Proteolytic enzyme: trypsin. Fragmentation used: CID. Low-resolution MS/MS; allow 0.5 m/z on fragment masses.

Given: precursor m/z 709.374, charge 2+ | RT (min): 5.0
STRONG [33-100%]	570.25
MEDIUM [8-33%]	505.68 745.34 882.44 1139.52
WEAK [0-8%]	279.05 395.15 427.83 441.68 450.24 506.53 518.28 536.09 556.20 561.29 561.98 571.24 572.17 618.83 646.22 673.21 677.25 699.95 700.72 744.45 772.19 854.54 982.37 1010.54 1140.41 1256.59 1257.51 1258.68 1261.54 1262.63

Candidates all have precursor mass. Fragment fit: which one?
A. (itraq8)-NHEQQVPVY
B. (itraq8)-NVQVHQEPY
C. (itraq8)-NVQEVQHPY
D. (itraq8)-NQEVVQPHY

B fits best.

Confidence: 0.99
Peak assignments: 570.25 b7++, 505.68 b6++, 745.34 b4+, 882.44 b5+, 1139.52 b7+, 1010.54 b6+, 279.05 y2+, 673.21 y5+, 618.83 b8++, 646.22 b3+, 518.28 b2+, 561.29 b7-H2O++, 1140.41 b7+ M+1